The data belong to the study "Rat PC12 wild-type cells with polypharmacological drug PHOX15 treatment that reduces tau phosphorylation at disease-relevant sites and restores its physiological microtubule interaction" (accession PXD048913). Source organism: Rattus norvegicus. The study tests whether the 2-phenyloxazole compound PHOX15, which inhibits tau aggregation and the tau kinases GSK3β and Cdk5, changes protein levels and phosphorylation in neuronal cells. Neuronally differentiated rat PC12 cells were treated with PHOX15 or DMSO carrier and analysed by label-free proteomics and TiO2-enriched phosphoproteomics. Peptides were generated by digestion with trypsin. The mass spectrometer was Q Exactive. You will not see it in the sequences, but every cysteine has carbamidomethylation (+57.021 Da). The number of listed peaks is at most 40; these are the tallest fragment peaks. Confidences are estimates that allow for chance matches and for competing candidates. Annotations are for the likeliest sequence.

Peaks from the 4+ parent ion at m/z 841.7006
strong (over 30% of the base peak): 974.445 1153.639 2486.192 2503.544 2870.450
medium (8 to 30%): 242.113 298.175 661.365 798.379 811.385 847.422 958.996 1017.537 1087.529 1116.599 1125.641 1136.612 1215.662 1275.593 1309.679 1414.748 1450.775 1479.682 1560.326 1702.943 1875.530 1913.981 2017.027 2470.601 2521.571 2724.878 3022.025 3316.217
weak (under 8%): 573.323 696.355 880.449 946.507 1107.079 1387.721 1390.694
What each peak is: y6 (661.365), y8 (847.422), y9 (946.507), y10 (1017.537), y11 (1116.599), y12 (1215.662), y18^2 (880.449), y20 (1913.981), b10 (1153.639), b10-NH3 (1136.612), a10 (1125.641), int(PVT) (298.175)
Potential peptides:
1) QGLYDRLPPLPVTPGMEGAGVVVAVGEGVSDRK	90%
PTMs: none | Calculated monoisotopic mass: 3362.7657 Da | Bonds covered: 9 of 32 | From protein: Synaptic vesicle membrane protein VAT-1 homolog (Vat1, Q3MIE4) | Protein's organism: Rattus norvegicus | Observed mass: 3362.773 Da | Order not shown by the fragments: Q1-L10, P11-T13, P14-G15, M16-V21, G26-E27, G28-K33
Another precursor seems to contribute: TTGFGMIYDSLDYAK (2+, m/z 841.39): y6 (696.355), y7 (811.385), y8 (974.445), y9 (1087.529), y11 (1275.593), y13 (1479.682)